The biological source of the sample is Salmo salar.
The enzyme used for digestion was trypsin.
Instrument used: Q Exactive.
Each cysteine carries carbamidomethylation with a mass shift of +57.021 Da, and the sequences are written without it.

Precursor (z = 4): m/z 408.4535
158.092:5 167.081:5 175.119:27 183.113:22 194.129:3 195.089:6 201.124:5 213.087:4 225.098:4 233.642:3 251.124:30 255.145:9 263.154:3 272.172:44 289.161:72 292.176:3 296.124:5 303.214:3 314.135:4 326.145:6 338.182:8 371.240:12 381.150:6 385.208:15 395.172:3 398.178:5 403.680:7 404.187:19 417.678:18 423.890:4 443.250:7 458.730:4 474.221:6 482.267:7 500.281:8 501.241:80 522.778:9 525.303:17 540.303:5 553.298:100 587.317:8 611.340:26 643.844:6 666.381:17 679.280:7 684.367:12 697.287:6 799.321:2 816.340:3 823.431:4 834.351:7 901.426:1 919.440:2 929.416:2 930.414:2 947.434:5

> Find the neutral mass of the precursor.
With 1.00728 as the proton mass, (m/z − 1.00728) × 4 = 1629.785 Da.

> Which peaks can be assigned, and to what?
175.119 [y1 +R], 272.172 [y2 +P], 371.240 [y3 +V], 500.281 [y4 +E], 587.317 [y5 +S], 684.367 [y6 +P], 195.089 [b2 +HG], 381.150 [b4 +GE], 697.287 [b7 +QTS], 834.351 [b8 +H], 417.678 [b8^2], 947.434 [b9 +I], 474.221 [b9^2], 158.092 [y1-17], 255.145 [y2-17], 482.267 [y4-18], 679.280 [b7-18], 816.340 [b8-18], 929.416 [b9-18], 930.414 [b9-17], 919.440 [a9], 296.124 [internal PSE-18], 314.135 [internal PSE], 326.145 [internal TSH], 338.182 [internal SHI]

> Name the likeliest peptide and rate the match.
1) HGGEQTSHIPSEVPR: secure, 99%

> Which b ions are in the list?
b2, b4, b7, b8 and b9.

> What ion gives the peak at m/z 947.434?
The signal at m/z 947.434 corresponds to b9, namely the first 9 residues (HGGEQTSHI), charge 1+.

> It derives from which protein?
Complement C3 (LOC106605128, A0ABM3ETF7), residues 955 to 969.